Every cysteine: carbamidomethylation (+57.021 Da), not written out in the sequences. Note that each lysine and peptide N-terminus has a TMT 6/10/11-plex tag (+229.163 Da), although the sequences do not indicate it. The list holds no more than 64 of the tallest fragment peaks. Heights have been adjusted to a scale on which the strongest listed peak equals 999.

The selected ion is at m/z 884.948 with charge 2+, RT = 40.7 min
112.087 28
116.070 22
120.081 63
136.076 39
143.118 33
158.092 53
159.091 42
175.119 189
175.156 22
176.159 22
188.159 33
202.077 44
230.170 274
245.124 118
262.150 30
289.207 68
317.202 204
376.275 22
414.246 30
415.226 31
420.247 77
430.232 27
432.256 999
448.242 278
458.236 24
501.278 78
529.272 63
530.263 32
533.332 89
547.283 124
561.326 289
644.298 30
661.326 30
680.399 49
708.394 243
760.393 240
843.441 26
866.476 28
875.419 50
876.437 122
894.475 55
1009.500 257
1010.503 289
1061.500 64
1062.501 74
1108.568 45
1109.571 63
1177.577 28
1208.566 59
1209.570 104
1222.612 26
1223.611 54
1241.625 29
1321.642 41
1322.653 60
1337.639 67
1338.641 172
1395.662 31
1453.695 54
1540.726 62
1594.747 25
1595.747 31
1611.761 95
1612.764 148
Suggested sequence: SMLFWDVNN[+0.9840]GISR
Chance of being right: 0.99
Matched intensity: 79%
Neutral mass: 1767.881 Da
Ions assigned:
| m/z | ion |
|---|---|
| 112.087 | imm(R-NH3) |
| 120.081 | imm(F) |
| 158.092 | y1-NH3 |
| 159.091 | imm(W) |
| 175.119 | y1 |
| 230.170 | cleaved tag |
| 245.124 | y2-NH3 |
| 262.150 | y2 |
| 289.207 | a1 |
| 317.202 | b1 |
| 414.246 | y4-H2O |
| 415.226 | y4-NH3 |
| 420.247 | a2 |
| 430.232 | b2-H2O |
| 432.256 | y4 |
| 448.242 | b2 |
| 529.272 | y5-H2O |
| 533.332 | a3 |
| 547.283 | y5 |
| 561.326 | b3 |
| 644.298 | y6-NH3 |
| 661.326 | y6 |
| 680.399 | a4 |
| 708.394 | b4 |
| 760.393 | y7 |
| 866.476 | a5 |
| 875.419 | y8 |
| 876.437 | p-NH3²⁺ |
| 894.475 | b5 |
| 1009.500 | b6 |
| 1010.503 | b6 M+1 |
| 1061.500 | y9 |
| 1062.501 | y9 M+1 |
| 1108.568 | b7 |
| 1208.566 | y10 |
| 1222.612 | b8 |
| 1321.642 | y11 |
| 1322.653 | y11 M+1 |
| 1337.639 | b9 |

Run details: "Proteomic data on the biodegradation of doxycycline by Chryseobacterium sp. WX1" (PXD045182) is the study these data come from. Sample from Chryseobacterium sp. P567. A doxycycline-degrading bacterium, Chryseobacterium sp. WX1, was studied to understand the molecular basis of doxycycline degradation. Cells were grown in triplicate in degradation medium with or without doxycycline (50 mg/L) for 24 h, and proteomes were compared by TMT-labelled quantitative proteomics, with the pooled TMT sample fractionated into 14 runs. The sample: strain: WX1; material: cells; time: 24 h; medium: doxycycline degradation medium. Digest: trypsin. Spectra were recorded on Orbitrap Exploris 480 using HCD fragmentation.